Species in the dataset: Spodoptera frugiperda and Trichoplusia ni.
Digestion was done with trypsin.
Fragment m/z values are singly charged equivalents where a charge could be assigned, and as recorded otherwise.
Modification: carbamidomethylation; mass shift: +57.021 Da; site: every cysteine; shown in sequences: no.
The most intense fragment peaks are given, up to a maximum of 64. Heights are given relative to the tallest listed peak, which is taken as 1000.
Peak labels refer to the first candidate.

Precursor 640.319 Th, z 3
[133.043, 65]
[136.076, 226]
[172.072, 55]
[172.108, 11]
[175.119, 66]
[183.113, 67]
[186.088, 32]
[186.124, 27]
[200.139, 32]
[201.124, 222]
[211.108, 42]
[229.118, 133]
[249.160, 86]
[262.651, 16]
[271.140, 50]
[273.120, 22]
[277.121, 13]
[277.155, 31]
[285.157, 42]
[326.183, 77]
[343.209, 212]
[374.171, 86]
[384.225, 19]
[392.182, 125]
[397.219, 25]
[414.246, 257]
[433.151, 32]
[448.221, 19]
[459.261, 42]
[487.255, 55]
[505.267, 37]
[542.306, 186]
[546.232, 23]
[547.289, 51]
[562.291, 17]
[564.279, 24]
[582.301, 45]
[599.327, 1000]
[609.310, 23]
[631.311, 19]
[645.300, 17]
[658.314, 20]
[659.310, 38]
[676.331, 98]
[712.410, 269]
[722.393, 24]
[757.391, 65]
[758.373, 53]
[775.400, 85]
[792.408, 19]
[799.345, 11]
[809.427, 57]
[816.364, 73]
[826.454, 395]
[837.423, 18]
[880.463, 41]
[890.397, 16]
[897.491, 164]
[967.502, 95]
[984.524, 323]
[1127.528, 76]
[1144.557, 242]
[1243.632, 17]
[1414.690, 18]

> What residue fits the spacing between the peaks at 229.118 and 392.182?
Gap of 163.064 observed, consistent with residue mass 163.063 for tyrosine (Y).

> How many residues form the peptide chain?
Number of residues: 18.

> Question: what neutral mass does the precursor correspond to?
(m/z − 1.00728) × 3 = 1917.935 Da.

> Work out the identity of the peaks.
mz,ion
133.043,C(cam) immonium
136.076,Y immonium
172.072,int(GN)
172.108,y3(2+)
175.119,y1
186.088,int(AN)
201.124,a2
211.108,b2-H2O
229.118,b2
249.160,int(YI-CO)
271.140,int(GNV)
273.120,int(SAN)
277.155,int(YI)
285.157,int(IGN)
326.183,y3-NH3
343.209,y3
374.171,b3-H2O
384.225,int(IGNV)
392.182,b3
397.219,y4-NH3
414.246,y4
433.151,int(CSAN)
448.221,int(YIGN)
487.255,b4-H2O
505.267,b4
542.306,y5
562.291,b5
582.301,y6-NH3
599.327,y6
658.314,b6-H2O
659.310,b6-NH3
676.331,b6
712.410,y7
757.391,b7-H2O
758.373,b7-NH3
775.400,b7
809.427,y8-NH3
826.454,y8
880.463,y9-NH3
897.491,y9
967.502,y10-NH3
984.524,y10
1127.528,y11-NH3
1144.557,y11
1243.632,y12
1414.690,y14

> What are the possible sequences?
1) EVYIGNVCSANLGQAPAR: 99%

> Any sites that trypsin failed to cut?
No missed sites.

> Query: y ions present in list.
y1, y3, y4, y5, y6, y7, y8, y9, y10, y11, y12 and y14.

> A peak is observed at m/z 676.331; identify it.
m/z: 676.331 | Ion: b6 | Description: the first 6 residues (EVYIGN), charge 1+